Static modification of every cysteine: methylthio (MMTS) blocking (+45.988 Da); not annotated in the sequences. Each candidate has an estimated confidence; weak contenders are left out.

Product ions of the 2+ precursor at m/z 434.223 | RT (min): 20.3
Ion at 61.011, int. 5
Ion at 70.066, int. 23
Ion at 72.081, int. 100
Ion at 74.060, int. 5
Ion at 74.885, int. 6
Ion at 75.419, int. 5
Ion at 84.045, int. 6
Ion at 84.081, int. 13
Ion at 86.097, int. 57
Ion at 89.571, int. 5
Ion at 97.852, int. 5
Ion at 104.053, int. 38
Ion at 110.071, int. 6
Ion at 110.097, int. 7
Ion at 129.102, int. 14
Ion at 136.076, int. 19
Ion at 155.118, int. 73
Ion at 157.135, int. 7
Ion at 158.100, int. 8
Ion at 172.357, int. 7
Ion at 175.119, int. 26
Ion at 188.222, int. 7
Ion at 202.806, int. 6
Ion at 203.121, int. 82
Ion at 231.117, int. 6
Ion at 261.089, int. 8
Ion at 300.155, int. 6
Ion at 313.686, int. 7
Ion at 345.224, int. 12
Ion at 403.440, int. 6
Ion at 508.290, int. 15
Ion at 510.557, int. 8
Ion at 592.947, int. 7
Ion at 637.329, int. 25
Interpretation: VMEYAVR (prob. 0.95)
PTMs: none
Molecular formula: C38H62N10O11S
Calculated monoisotopic mass: 866.4320 Da
Backbone bonds with an ion: 4 of 6
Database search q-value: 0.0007
Neutral mass: 866.431 Da
Order taken from the database: V1-M2, A5-V6
Assigned peaks: immonium V 72.08, immonium E-H2O 84.05, immonium M 104.05, immonium Y 136.08, y1 175.12, a2 203.12, b2 231.12, internal ME 261.09, y3 345.22, y4 508.29, y5 637.33

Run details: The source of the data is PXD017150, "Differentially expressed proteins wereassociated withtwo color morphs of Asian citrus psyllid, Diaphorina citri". Sample source (organism): Diaphorina citri. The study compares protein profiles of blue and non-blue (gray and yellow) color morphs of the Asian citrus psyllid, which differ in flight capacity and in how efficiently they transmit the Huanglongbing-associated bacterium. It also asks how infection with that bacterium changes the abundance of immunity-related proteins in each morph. Whole psyllids cryoground, TCA/acetone precipitation, urea/TEAB resuspension, DTT reduction, MMTS alkylation, trypsin digestion, MCX SPE cleanup; LC-MS/MS on a Q Exactive. Enzyme used for proteolysis: trypsin. MS used: Q Exactive.